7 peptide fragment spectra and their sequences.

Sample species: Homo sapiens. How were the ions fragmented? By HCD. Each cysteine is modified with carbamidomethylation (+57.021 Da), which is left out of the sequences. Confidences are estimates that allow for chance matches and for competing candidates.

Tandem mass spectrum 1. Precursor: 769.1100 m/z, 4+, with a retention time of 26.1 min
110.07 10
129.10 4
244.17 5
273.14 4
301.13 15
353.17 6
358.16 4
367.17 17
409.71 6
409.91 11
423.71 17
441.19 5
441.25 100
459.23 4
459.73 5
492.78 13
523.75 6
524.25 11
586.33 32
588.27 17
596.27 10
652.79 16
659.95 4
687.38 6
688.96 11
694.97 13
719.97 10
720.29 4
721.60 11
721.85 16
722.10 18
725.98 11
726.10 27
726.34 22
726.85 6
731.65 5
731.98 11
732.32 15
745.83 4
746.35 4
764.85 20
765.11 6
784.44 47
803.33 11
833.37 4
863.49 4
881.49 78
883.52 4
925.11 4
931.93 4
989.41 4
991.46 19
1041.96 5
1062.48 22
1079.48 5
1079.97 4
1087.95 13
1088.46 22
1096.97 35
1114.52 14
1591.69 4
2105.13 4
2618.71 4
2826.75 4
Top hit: HYAHSHLAEEEGEDKEDSQPPTPVSQR
Conf.: high
Close rivals: nothing close
Ions assigned:
  586.33 y5
  687.38 y6
  784.44 y7
  881.49 y8
  441.25 y8^2
  1114.52 y20^2
  925.11 y25^3
  301.13 b2
  596.27 b5
  367.17 b6^2
  423.71 b7^2
  459.23 b8^2
  523.75 b9^2
  588.27 b10^2
  652.79 b11^2
  745.83 b13^2
  803.33 b14^2
  989.41 b17^2
  659.95 b17^3
  688.96 b18^3
  1096.97 b19^2
  731.65 b19^3
  863.49 y8-H2O
  358.16 b6-H2O^2
  1087.95 b19-H2O^2
  1088.46 b19-NH3^2
  273.14 a2
  764.85 precursor-NH3^4
  110.07 imm H
  765.11 precursor-NH3^4 13C

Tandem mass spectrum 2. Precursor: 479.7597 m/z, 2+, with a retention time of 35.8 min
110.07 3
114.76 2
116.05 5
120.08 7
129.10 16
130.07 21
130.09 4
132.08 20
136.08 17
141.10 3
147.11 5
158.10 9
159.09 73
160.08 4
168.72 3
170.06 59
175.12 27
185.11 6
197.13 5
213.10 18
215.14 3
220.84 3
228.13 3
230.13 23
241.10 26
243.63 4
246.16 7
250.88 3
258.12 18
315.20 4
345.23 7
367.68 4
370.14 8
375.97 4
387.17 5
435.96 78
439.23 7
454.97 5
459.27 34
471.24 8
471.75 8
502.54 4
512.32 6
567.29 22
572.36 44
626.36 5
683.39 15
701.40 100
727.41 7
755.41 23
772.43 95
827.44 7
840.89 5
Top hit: WAELNVAR
Conf.: high
Close rivals: nothing close
Ions assigned:
  175.12 y1
  246.16 y2
  345.23 y3
  459.27 y4
  572.36 y5
  701.40 y6
  772.43 y7
  258.12 b2
  387.17 b3
  683.39 y6-H2O
  755.41 y7-NH3
  230.13 a2
  471.24 precursor-NH3^2
  228.13 internal-LN
  159.09 imm W
  471.75 precursor-NH3^2 13C

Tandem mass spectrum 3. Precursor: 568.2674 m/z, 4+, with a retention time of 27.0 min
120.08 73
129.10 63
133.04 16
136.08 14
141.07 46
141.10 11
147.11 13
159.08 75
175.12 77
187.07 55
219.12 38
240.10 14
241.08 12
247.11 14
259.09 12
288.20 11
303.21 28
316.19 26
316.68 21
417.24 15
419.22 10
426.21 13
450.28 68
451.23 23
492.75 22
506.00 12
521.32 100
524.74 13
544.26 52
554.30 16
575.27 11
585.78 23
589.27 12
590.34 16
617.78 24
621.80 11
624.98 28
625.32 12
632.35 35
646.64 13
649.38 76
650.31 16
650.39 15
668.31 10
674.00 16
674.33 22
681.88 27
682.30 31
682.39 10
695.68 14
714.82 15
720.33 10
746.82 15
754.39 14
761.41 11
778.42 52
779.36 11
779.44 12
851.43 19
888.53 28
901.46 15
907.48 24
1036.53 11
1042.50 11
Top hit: GEFGKRPAEDM[Oxidation]EEEQAFKR
Conf.: high
Close rivals: nothing close
Ions assigned:
  175.12 y1
  303.21 y2
  450.28 y3
  521.32 y4
  649.38 y5
  778.42 y6
  1042.50 y17^2
  187.07 b2
  544.26 b10^2
  617.78 b11^2
  682.30 b12^2
  746.82 b13^2
  632.35 y5-NH3
  316.68 y5-NH3^2
  754.39 b7-H2O
  159.08 a2
  241.08 internal-EE-H2O
  259.09 internal-EE
  120.08 imm F

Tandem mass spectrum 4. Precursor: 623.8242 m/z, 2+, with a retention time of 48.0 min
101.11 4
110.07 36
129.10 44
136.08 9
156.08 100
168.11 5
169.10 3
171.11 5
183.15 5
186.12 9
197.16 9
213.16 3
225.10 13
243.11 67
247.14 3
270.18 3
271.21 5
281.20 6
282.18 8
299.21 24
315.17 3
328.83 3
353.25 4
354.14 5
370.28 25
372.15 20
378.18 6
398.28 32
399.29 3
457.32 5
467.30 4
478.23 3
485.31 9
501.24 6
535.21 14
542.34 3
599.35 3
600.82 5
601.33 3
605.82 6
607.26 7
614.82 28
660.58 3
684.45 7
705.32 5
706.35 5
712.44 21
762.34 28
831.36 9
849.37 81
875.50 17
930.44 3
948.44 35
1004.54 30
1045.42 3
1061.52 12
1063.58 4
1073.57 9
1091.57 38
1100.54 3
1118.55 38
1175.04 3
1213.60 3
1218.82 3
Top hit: KGLVSGGLYESH
Conf.: high
Close rivals: nothing close
Ions assigned:
  156.08 y1
  243.11 y2
  372.15 y3
  535.21 y4
  705.32 y6
  762.34 y7
  849.37 y8
  948.44 y9
  1061.52 y10
  1118.55 y11
  186.12 b2
  299.21 b3
  398.28 b4
  485.31 b5
  542.34 b6
  599.35 b7
  712.44 b8
  875.50 b9
  1004.54 b10
  1091.57 b11
  225.10 y2-H2O
  354.14 y3-H2O
  831.36 y8-H2O
  930.44 y9-H2O
  1100.54 y11-H2O
  168.11 b2-H2O
  169.10 b2-NH3
  281.20 b3-H2O
  282.18 b3-NH3
  467.30 b5-H2O
  1073.57 b11-H2O
  101.11 a1
  271.21 a3
  370.28 a4
  457.32 a5
  684.45 a8
  1063.58 a11
  614.82 precursor-H2O^2
  171.11 internal-GL
  213.16 internal-LV
  315.17 internal-SGGL
  110.07 imm H
  136.08 imm Y

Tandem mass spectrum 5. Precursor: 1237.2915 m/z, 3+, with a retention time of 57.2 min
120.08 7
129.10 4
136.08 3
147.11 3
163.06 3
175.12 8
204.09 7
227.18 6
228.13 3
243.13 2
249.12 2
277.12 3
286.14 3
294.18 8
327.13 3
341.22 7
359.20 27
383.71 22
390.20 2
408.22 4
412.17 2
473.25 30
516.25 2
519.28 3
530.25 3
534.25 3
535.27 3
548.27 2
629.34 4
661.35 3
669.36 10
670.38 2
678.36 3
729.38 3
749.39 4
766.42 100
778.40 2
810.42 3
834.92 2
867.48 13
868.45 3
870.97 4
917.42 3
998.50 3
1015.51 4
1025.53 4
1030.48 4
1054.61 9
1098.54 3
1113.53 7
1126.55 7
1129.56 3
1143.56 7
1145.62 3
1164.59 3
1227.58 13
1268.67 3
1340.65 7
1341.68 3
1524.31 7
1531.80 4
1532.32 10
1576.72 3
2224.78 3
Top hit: ILNPDNSFEILVDQSVVNSGNLLNDMTPPVNPSR at M+1
Conf.: fairly high
Close rivals: nothing close
Ions assigned:
  175.12 y1
  359.20 y3
  473.25 y4
  669.36 y6
  766.42 y7
  383.71 y7^2
  867.48 y8
  998.50 y9
  1113.53 y10
  1227.58 y11
  1340.65 y12
  227.18 b2
  341.22 b3
  1030.48 b9
  1143.56 b10
  749.39 y7-NH3
  548.27 y10-H2O^2
  1126.55 b10-NH3
  228.13 internal-LN
  243.13 internal-EI
  249.12 internal-FE-CO
  277.12 internal-FE
  294.18 internal-PPV
  327.13 internal-NPD
  390.20 internal-FEI
  408.22 internal-PPVN
  120.08 imm F

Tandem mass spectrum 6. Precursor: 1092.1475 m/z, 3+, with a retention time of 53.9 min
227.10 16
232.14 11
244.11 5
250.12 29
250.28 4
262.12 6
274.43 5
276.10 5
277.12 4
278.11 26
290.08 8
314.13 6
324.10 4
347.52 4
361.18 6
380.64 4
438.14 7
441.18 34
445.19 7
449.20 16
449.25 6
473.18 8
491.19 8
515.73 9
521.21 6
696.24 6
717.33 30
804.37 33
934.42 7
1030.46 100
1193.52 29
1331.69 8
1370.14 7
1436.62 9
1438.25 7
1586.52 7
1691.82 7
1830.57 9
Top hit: NYYLSGSDLIQCYNFGWYPESPVCEGR
Conf.: fairly high
Close rivals: nothing close
Ions assigned:
  232.14 y2
  361.18 y3
  521.21 y4
  717.33 y6
  804.37 y7
  1030.46 y9
  515.73 y9^2
  1193.52 y10
  1436.62 y12
  278.11 b2
  441.18 b3
  250.12 a2
  227.10 internal-PE
  244.11 internal-GW
  262.12 internal-NF
  290.08 internal-CE
  314.13 internal-PES

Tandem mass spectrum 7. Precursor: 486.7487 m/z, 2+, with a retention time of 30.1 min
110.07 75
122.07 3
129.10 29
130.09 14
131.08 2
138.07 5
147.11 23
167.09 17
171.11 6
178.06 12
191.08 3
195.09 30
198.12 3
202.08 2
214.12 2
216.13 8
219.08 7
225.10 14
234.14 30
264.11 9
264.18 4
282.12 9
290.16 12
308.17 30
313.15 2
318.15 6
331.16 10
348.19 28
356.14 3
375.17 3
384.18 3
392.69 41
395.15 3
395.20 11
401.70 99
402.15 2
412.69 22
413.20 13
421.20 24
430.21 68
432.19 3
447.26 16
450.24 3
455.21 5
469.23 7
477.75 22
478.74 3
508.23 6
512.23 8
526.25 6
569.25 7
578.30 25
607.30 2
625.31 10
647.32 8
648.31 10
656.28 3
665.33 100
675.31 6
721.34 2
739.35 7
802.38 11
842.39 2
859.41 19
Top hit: IGHSMVNSK
Conf.: high
Close rivals: nothing close
Ions assigned:
  147.11 y1
  234.14 y2
  348.19 y3
  447.26 y4
  578.30 y5
  665.33 y6
  802.38 y7
  401.70 y7^2
  859.41 y8
  430.21 y8^2
  171.11 b2
  308.17 b3
  395.20 b4
  526.25 b5
  625.31 b6
  739.35 b7
  129.10 y1-H2O
  130.09 y1-NH3
  216.13 y2-H2O
  331.16 y3-NH3
  647.32 y6-H2O
  392.69 y7-H2O^2
  842.39 y8-NH3
  421.20 y8-H2O^2
  290.16 b3-H2O
  508.23 b5-H2O
  607.30 b6-H2O
  721.34 b7-H2O
  477.75 precursor-H2O^2
  167.09 internal-GH-CO
  191.08 internal-SM-CO
  195.09 internal-GH
  202.08 internal-NS
  214.12 internal-VN
  219.08 internal-SM
  225.10 internal-HS
  264.11 internal-GHS-H2O
  282.12 internal-GHS
  318.15 internal-SMV
  356.14 internal-HSM
  432.19 internal-SMVN
  455.21 internal-HSMV
  110.07 imm H